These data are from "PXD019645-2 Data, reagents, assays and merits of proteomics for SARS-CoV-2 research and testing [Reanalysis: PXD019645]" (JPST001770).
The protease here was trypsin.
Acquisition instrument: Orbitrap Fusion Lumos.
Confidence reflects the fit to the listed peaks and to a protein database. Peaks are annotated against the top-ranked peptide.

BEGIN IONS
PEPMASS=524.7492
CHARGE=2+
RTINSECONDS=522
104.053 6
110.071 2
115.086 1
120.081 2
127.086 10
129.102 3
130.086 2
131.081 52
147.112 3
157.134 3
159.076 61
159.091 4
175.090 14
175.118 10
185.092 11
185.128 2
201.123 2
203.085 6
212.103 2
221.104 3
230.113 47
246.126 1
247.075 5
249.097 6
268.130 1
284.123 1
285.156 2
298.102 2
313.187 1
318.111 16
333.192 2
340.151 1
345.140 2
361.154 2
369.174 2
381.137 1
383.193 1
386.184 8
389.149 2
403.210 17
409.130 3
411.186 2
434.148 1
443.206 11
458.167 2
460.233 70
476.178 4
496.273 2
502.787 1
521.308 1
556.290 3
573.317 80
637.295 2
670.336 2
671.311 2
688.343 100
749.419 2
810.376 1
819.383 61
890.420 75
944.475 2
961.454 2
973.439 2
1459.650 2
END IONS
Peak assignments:
- y1, 175.118
- y3, 403.210
- y4, 460.233
- y5, 573.317
- y6, 688.343
- y7, 819.383
- y8, 890.420
- y9, 961.454
- b2, 159.076
- b3, 230.113
- b4, 361.154
- b5, 476.178
- y3-NH3, 386.184
- y4-NH3, 443.206
- y5-NH3, 556.290
- y6-H2O, 670.336
- y6-NH3, 671.311
- b3-H2O, 212.103
- b5-H2O, 458.167
- a2, 131.081
- internal-AM-CO, 175.090
- internal-AM, 203.085
- internal-MD, 247.075
- internal-AMD, 318.111
- internal-DLGP, 383.193
- internal-AAMD, 389.149
- immonium M, 104.053
Top candidate: SAAMDLGPMR
Confidence in the match: 0.99
PTMs: none; Chemical formula: C42H73N13O14S2; Monoisotopic mass: 1047.4841 Da; Precursor error: -0.3 ppm; Intensity explained: 88%; Backbone bonds with an ion: 8 of 9; Neutral mass: 1047.484 Da; Residues the ladder does not order: P8-M9